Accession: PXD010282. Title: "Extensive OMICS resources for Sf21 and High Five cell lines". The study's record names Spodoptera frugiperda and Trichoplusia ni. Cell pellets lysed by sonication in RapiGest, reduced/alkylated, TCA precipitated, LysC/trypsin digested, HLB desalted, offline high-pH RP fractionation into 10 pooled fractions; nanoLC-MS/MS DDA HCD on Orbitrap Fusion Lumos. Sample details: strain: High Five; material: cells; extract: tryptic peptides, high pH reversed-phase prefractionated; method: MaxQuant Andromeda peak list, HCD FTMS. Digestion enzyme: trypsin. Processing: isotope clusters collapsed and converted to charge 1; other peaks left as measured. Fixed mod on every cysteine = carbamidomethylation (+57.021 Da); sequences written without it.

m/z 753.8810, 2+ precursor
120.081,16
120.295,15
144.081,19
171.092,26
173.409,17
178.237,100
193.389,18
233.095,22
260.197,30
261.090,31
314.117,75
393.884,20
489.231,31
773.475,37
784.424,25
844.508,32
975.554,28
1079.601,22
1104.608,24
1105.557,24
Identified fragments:
233.095  a(2)
260.197  y(2)
261.090  b(2)
314.117  b(3)-H2O
773.475  y(7)
844.508  y(8)
975.554  y(9)
1104.608  y(10)
Best hit: EMAAEMADSIVVLK
Reliability: fairly confident
Could also be: none close
Chemical formula: C64H111N15O22S2; Monoisotopic mass: 1505.7470 Da; Precursor error: +0.3 ppm; Intensity explained: 46%; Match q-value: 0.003; Neutral mass: 1505.747 Da; Peptide ends: one end was not made by the enzyme; Stretches of unproven order: E1-M2, D8-V12, L13-K14